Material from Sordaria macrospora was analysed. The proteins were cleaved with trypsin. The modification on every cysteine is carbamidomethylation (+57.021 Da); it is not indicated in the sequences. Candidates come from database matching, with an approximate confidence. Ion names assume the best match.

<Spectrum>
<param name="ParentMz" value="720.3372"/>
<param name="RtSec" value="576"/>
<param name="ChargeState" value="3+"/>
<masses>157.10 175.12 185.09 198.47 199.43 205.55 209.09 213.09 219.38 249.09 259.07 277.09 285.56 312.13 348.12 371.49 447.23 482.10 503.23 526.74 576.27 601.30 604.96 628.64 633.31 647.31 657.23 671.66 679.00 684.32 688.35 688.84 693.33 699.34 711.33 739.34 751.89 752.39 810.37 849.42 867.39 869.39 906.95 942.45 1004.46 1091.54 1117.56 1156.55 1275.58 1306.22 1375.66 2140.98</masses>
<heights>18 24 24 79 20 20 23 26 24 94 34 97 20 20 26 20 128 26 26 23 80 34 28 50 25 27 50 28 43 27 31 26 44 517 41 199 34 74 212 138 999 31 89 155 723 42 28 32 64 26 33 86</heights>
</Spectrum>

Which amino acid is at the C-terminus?
That is arginine (R).

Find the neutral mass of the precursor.
It is 2157.990 Da, since (m/z − 1.00728) × 3 gives that value.

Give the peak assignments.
[(175.12, "y1+"), (213.09, "b2-CH4SO+"), (249.09, "a2+"), (259.07, "b2-H2O+"), (277.09, "b2+"), (348.12, "b3+"), (447.23, "y4+"), (576.27, "y5+"), (657.23, "b6+"), (739.34, "y6+"), (751.89, "y14++"), (810.37, "y7+"), (867.39, "y8+"), (1004.46, "y9+"), (1091.54, "b11-CH4SO+"), (1117.56, "y10+"), (1275.58, "y12+")]

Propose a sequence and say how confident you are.
M[Oxidation]EADGHKVSALHGAYEGQSR
Reliability: 99%
Other contenders: none in contention

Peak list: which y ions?
y1, y4, y5, y6, y7, y8, y9, y10, y12 and y14.

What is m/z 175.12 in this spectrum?
For m/z 175.12, the assignment is y1+: the last residue (R), charge 1+.

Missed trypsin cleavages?
The enzyme failed to cut after K7, giving a count of 1.

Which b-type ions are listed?
b2, b3 and b6.